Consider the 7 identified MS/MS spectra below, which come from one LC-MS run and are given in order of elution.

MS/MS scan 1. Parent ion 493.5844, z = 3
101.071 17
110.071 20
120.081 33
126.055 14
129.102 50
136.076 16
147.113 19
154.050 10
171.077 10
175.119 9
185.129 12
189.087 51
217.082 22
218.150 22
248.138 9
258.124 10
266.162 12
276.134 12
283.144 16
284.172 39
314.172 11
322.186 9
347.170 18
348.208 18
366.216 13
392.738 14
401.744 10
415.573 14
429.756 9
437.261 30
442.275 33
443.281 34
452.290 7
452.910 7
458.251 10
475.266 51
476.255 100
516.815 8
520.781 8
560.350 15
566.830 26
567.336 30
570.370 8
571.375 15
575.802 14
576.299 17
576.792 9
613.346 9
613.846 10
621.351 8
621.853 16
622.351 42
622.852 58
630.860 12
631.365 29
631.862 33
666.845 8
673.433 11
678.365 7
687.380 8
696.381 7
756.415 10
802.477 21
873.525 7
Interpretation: FYQTKEHAQQAK (90%)
Interpreted peaks: 101.071 is Imm-Q | 110.071 is Imm-H | 120.081 is Imm-F | 129.102 is y1-H2O | 136.076 is Imm-Y | 147.113 is y1 | 218.150 is y2 | 283.144 is a2 | 520.781 is y9^2 | 575.802 is y10-H2O^2 | 576.299 is y10-NH3^2

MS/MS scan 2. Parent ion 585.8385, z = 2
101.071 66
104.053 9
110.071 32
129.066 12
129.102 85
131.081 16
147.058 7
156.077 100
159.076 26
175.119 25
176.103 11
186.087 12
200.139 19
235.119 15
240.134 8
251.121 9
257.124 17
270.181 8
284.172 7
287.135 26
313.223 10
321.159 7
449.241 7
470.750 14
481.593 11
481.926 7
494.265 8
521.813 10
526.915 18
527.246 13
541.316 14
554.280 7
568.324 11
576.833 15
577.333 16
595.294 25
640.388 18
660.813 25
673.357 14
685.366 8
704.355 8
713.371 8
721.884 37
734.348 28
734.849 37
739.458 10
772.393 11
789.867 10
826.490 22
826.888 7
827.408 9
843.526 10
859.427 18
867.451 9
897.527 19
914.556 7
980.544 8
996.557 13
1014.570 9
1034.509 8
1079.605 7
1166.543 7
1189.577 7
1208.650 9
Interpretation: GAQASVVVQRR (90%)
Interpreted peaks: 101.071 is a2 | 129.066 is b2 | 175.119 is y1 | 257.124 is b3 | 287.135 is int QAS | 521.813 is y9^2 | 541.316 is y4-NH3 | 576.833 is parent-H2O^2 | 577.333 is parent-H2O^2 isotope | 640.388 is y5-NH3 | 739.458 is y6-NH3 | 826.490 is y7-NH3 | 897.527 is y8-NH3 | 914.556 is y8 | 996.557 is b10

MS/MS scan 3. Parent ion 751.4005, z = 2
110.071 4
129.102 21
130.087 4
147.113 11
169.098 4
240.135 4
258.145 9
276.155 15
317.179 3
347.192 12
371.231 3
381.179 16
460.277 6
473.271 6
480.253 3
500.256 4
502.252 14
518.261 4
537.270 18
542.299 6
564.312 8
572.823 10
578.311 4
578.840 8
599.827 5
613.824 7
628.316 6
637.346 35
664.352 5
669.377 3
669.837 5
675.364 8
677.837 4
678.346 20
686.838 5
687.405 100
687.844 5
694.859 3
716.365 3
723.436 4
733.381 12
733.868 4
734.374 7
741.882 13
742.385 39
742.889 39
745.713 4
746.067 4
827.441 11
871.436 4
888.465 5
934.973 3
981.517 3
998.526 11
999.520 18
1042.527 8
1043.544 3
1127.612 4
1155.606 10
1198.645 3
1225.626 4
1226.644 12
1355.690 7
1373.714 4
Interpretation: LDENRAKSQLAEK (99%)
Interpreted peaks: 129.102 is y1-H2O | 130.087 is y1-NH3 | 147.113 is y1 | 258.145 is y2-H2O | 276.155 is y2 | 347.192 is y3 | 460.277 is y4 | 564.312 is y10-NH3^2 | 572.823 is y10^2 | 578.311 is b10^2 | 613.824 is b11^2 | 628.316 is b5 | 637.346 is y11^2 | 669.837 is b12-NH3^2 | 675.364 is y6 | 678.346 is b12^2 | 694.859 is y12^2 | 742.385 is parent-H2O^2 | 742.889 is parent-NH3^2 | 827.441 is b7 | 1042.527 is b9 | 1127.612 is y10-NH3 | 1155.606 is b10 | 1226.644 is b11 | 1355.690 is b12

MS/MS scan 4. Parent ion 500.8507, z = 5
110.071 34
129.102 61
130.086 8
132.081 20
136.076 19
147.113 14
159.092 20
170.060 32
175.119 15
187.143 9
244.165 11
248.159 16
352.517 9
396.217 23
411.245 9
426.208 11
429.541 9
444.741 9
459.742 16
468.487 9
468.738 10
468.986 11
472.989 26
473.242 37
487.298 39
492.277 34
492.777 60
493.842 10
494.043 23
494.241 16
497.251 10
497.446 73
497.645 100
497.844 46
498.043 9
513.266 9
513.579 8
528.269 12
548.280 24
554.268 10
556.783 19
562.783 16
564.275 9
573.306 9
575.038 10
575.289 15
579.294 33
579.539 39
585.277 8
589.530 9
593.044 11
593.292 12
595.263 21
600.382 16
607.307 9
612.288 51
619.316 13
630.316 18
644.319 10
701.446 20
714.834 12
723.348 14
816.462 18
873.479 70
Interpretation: WGRPDLRENYTGHGNKAYHTK (99%)
Interpreted peaks: 110.071 is Imm-H | 129.102 is y1-H2O | 130.086 is y1-NH3 | 136.076 is Imm-Y | 147.113 is y1 | 159.092 is Imm-W | 248.159 is y2 | 352.517 is y9^3 | 426.208 is int GRPD | 459.742 is y8^2 | 497.251 is parent-H2O^5 | 497.446 is parent-NH3^5 | 497.645 is parent-NH3^5 isotope | 497.844 is parent-NH3^5 2nd isotope | 498.043 is parent-NH3^5 3rd isotope | 528.269 is y9^2 | 548.280 is y4 | 554.268 is b9-NH3^2 | 556.783 is y10^2 | 562.783 is b9^2 | 585.277 is b15^3 | 595.263 is b5-NH3 | 607.307 is y11^2 | 612.288 is b5 | 619.316 is y5 | 630.316 is y16^3 | 644.319 is b10^2 | 714.834 is b12-NH3^2 | 723.348 is b12^2

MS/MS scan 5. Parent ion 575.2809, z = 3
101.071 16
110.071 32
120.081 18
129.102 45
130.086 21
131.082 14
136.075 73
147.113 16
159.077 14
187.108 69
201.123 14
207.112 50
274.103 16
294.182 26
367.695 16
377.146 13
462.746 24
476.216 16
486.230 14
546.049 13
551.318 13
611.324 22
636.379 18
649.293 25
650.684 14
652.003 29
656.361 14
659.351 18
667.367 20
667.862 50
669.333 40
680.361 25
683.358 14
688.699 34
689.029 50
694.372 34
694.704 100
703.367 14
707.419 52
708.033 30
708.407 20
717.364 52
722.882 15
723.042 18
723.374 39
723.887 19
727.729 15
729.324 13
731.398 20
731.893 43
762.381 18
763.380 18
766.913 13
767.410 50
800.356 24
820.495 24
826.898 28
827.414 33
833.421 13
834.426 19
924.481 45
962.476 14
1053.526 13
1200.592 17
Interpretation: ASDIHFEPFEKEFK (99%)
Interpreted peaks: 110.071 is Imm-H | 120.081 is Imm-F | 129.102 is y1-H2O | 130.086 is y1-NH3 | 131.082 is a2 | 147.113 is y1 | 159.077 is b2 | 274.103 is b3 | 294.182 is y2 | 462.746 is y7^2 | 551.318 is y4 | 669.333 is y10^2 | 680.361 is y5 | 717.364 is y11-NH3^2 | 800.356 is b7 | 826.898 is y13^2 | 924.481 is y7 | 1053.526 is y8 | 1200.592 is y9
Probably co-isolated: DVDRYLAQIEFTRRPSAEK, 4+, precursor 574.30. Ions: 486.230 is b4 | 649.293 is b5 | 762.381 is b6 | 833.421 is b7

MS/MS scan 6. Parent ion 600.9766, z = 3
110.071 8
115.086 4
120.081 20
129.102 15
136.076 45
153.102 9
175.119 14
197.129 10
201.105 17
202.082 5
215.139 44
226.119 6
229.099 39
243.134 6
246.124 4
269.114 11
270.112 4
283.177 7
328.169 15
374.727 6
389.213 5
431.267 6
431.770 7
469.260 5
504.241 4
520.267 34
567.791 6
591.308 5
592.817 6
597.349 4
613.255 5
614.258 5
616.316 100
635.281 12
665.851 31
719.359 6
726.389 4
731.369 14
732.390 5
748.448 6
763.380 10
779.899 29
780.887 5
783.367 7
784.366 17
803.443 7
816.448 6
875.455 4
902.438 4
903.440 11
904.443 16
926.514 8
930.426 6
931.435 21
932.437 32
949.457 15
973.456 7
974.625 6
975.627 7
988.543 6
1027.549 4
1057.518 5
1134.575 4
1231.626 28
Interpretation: EIPMVPGKWKMDVDR (99%)
Interpreted peaks: 175.119 is y1 | 197.129 is int VP | 201.105 is int PM-CO | 215.139 is a2 | 229.099 is int PM | 243.134 is b2 | 283.177 is int PGK | 328.169 is int PMV | 389.213 is y3 | 469.260 is int PGKW | 504.241 is y4 | 520.267 is y13^3 | 567.791 is y9^2 | 597.349 is int PGKWK | 616.316 is y10^2 | 635.281 is y5 | 665.851 is y11^2 | 731.369 is y12^2 | 763.380 is y6 | 779.899 is y13^2 | 932.437 is y7-NH3 | 949.457 is y7 | 1134.575 is y9 | 1231.626 is y10
Probably co-isolated: GRLGVWFPNR, 2+, precursor 601.34. Ions: 719.359 is y5 | 816.448 is b7 | 875.455 is y7 | 988.543 is y8 | 1027.549 is b9

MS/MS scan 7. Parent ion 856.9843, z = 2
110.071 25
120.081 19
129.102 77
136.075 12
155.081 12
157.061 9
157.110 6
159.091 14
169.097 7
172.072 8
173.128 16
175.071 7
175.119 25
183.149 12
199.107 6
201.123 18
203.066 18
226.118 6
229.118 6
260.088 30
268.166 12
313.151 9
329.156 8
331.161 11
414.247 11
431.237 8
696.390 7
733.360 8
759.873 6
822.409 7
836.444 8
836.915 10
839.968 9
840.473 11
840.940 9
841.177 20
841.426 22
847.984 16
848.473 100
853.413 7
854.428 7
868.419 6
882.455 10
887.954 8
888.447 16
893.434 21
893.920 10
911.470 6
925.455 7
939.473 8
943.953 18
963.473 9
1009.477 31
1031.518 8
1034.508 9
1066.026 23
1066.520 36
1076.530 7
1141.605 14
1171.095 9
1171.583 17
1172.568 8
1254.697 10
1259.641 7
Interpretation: RALLANQACSLILNGR (90%)
Interpreted peaks: 157.110 is y1-H2O | 175.119 is y1 | 329.156 is y3-NH3 | 847.984 is parent-H2O^2 | 848.473 is parent-NH3^2 | 1141.605 is b11 | 1171.583 is y11-NH3 | 1254.697 is b12 | 1259.641 is y12
Probably co-isolated: TKPGNTVWAETTFHAPVEGTMHAMVGFDAPAR, 4+, precursor 857.41. Ions: 414.247 is y4 | 733.360 is y7 | 963.473 is y9 | 1034.508 is y10

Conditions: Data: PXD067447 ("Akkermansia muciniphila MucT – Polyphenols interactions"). Sampled organism(s): Akkermansia muciniphila ATCC BAA-835. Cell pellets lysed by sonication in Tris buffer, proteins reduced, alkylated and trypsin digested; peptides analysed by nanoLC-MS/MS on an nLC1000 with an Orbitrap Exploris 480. Experimental condition: strain: MucT (ATCC BAA-835); material: cells; medium: basal medium; treatment: vehicle control; time: 21 h. The digesting enzyme was trypsin. Mass spectrometer: Orbitrap Exploris 480. Fragmentation method: HCD.